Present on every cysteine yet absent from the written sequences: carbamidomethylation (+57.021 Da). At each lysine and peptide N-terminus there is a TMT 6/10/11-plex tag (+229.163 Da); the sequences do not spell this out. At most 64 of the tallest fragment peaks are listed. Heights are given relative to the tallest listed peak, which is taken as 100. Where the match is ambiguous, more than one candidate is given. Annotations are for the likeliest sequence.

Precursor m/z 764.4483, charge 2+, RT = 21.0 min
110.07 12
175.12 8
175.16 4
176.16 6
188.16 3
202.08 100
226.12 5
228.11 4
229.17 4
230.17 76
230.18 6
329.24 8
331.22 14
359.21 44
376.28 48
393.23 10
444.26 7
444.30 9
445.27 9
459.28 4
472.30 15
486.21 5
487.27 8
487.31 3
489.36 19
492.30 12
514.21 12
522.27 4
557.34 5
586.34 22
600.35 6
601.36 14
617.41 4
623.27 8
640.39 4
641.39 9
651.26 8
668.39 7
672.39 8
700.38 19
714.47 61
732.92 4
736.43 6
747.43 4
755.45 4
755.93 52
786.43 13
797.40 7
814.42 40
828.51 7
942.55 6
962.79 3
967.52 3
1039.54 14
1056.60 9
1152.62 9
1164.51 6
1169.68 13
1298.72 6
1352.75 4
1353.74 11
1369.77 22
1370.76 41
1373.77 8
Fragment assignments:
  376.28 y1
  489.36 y2
  617.41 y3
  714.47 y4
  828.51 y5
  942.55 y6
  1056.60 y7
  1169.68 y8
  359.21 b1
  472.30 b2
  586.34 b3
  700.38 b4
  814.42 b5
  1039.54 b7
  1152.62 b8
  797.40 b5-NH3
  331.22 a1
  444.30 a2
  672.39 a4
  786.43 a5
  755.93 parent-NH3^2+
  226.12 internal PQ
  230.17 cleaved tag
Likeliest peptide: EINNNPQIK
P(correct): 99%
PTMs: only the fixed ones | Elemental formula: C61[13C]8H116N16[15N]2O20 | Calculated monoisotopic mass: 1526.8822 Da | Bonds covered: 8 of 8 | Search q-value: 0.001 | Protein: RagB/SusD family nutrient uptake outer membrane protein (EG352_08165, A0AAD0YV40) | Residues the ladder does not order: none

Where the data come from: Source species: Chryseobacterium sp. P567. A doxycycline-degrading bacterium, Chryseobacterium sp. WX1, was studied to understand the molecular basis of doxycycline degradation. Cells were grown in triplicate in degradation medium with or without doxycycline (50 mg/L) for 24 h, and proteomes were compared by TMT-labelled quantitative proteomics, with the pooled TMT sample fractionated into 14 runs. Experimental condition: strain: WX1; material: cells; time: 24 h; medium: doxycycline degradation medium. Proteins were proteolysed with trypsin. Tandem mass spectra were obtained on Orbitrap Exploris 480 by means of HCD fragmentation.